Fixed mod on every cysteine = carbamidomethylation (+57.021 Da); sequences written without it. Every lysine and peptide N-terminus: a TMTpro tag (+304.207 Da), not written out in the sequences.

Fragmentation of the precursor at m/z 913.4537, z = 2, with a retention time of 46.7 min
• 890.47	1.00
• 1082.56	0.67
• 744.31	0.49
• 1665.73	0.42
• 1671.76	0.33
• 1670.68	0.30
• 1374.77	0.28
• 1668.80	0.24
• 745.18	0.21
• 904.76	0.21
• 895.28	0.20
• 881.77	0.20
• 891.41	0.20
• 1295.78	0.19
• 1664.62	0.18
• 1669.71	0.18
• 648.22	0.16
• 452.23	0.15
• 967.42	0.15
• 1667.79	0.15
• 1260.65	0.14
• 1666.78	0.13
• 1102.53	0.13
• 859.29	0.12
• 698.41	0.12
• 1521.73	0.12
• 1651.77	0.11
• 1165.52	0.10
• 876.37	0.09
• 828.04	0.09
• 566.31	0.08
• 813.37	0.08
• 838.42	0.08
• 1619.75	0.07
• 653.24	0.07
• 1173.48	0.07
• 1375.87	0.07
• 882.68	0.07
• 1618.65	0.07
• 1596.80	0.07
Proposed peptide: FNSANEDNVT(fo)QVR
Estimated confidence: 0.85
Next best: none in contention
Modifications: formylation on T10
Molecular formula: C70[13C]7H121N21[15N]2O28
Monoisotopic mass: 1824.8927 Da
Precursor error: +0.1 ppm
Share of listed intensity explained: 41%
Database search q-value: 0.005
Protein: Catalase (Cat, P24270)
Position in protein: 432-444
Organism: Mus musculus
Order taken from the database: N8-V9, T10-V12
Interpreted peaks: 1082.56: b7, 744.31: y6, 1374.77: y12, 745.18: y6 isotope, 904.76: precursor-H2O++, 1295.78: b9, 452.23: b1, 967.42: b6, 1260.65: y11, 1102.53: y9, 859.29: y7, 1651.77: b12, 566.31: b2, 838.42: b5, 653.24: b3, 1173.48: y10, 1375.87: y12 isotope

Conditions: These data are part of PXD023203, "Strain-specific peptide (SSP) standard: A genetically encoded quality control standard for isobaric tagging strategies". Sample species: Mus musculus. Sample conditions: material: liver; mixed channels: liver from 8 mouse strains (129S1/SvImJ, A/J, C57BL/6J, CAST/EiJ, NOD/ShiLtJ, NZO/HlLtJ, PWK/PhJ, WSB/EiJ). Digestion: trypsin. How were the spectra acquired? On Orbitrap Eclipse, using CID. Fragment m/z values are accurate only to about 0.5.